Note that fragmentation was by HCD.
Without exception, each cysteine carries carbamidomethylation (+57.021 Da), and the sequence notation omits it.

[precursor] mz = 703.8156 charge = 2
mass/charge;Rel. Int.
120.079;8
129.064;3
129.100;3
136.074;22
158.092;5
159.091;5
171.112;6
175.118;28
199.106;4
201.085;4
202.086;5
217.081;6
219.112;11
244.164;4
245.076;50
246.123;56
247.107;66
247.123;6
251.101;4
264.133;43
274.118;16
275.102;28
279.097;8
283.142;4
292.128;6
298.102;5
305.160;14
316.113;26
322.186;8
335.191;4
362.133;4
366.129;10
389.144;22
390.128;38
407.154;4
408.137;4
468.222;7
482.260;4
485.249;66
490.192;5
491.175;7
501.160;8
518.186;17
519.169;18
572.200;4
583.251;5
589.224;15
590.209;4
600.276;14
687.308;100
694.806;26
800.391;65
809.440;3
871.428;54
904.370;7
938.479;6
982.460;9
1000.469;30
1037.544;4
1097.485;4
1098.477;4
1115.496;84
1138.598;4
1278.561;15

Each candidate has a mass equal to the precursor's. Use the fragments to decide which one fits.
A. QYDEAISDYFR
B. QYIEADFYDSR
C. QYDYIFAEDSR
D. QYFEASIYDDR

(A)
b and y ions matched in the spectrum: 12 for A, 5 for B, 6 for C and 4 for D.

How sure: 99%
Assigned peaks: 175.118 -> y1, 322.186 -> y2, 485.249 -> y3, 600.276 -> y4, 687.308 -> y5, 800.391 -> y6, 871.428 -> y7, 1000.469 -> y8, 1115.496 -> y9, 1278.561 -> y10, 292.128 -> b2, 407.154 -> b3, 158.092 -> y1-NH3, 305.160 -> y2-NH3, 468.222 -> y3-NH3, 583.251 -> y4-NH3, 982.460 -> y8-H2O, 1097.485 -> y9-H2O, 1098.477 -> y9-NH3, 274.118 -> b2-H2O, 275.102 -> b2-NH3, 389.144 -> b3-H2O, 390.128 -> b3-NH3, 518.186 -> b4-H2O, 519.169 -> b4-NH3, 589.224 -> b5-H2O, 590.209 -> b5-NH3, 904.370 -> b8-H2O, 264.133 -> a2, 694.806 -> precursor-H2O++, 201.085 -> int(EA), 217.081 -> int(DE-CO), 245.076 -> int(DE), 251.101 -> int(YD-CO), 279.097 -> int(YD), 298.102 -> int(DEA-H2O), 316.113 -> int(DEA), 366.129 -> int(SDY), 408.137 -> int(YDE), 120.079 -> Imm-F, 136.074 -> Imm-Y